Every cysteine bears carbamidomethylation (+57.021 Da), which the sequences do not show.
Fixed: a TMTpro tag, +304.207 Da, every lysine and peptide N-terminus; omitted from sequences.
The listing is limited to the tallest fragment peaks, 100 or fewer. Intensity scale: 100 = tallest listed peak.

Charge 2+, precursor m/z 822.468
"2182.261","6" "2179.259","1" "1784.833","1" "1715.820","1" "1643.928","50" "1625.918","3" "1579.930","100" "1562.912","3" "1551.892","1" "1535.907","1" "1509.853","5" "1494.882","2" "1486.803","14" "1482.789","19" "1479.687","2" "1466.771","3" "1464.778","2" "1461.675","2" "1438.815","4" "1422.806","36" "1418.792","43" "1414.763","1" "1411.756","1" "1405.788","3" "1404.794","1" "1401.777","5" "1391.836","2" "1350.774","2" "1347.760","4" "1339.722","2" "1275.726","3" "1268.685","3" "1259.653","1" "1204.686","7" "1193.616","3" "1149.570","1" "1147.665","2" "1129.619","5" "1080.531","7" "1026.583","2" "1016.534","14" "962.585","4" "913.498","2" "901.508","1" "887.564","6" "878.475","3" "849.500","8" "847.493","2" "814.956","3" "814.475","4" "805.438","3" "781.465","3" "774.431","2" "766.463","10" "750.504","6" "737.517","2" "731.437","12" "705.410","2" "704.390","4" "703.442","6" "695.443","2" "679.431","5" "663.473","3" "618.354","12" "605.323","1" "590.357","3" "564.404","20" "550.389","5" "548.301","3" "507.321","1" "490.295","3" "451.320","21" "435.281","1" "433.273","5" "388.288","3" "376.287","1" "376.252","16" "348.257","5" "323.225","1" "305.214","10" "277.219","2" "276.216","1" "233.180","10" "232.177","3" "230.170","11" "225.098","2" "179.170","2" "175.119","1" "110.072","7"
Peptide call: AGGQLM[Oxidation]SDLK - 0.99
Chemical formula: C58[13C]14H124N14[15N]4O22S
Theoretical neutral mass: 1642.9209 Da
Share of listed intensity explained: 40%
Bond coverage: 9 of 9
From protein: Nebulin-related-anchoring protein-like (LOC103055167, A0A9F2RCD1)
Location: 218-227
Species: Python bivittatus
Assigned peaks:
whole tag 305.21
a1 348.26
b1 376.25
b2 433.27
y1 451.32
b3 490.30
y2 564.40
a4 590.36
b4 618.35
y3 679.43
a5 703.44
b5 731.44
y4 766.46
b6-CH4SO 814.48
y5-CH4SO 849.50
b6 878.48
b7-CH4SO 901.51
y5 913.50
y6-CH4SO 962.59
b8-CH4SO 1016.53
y6 1026.58
b8 1080.53
b9-CH4SO 1129.62
y8-CH4SO 1147.67
b9 1193.62
y9-CH4SO 1204.69
y9 1268.69
prec 1643.93

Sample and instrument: The sample comes from Python bivittatus. Conditions of this sample: material: heart ventricle tissue; mixed: pooled feeding timepoints (TMT multiplex). The protein sample was treated with trypsin for digestion. Instrument | Q Exactive HF-X. These are deconvoluted peaks, so an ion of higher charge, the precursor included, can appear at its 1+ m/z.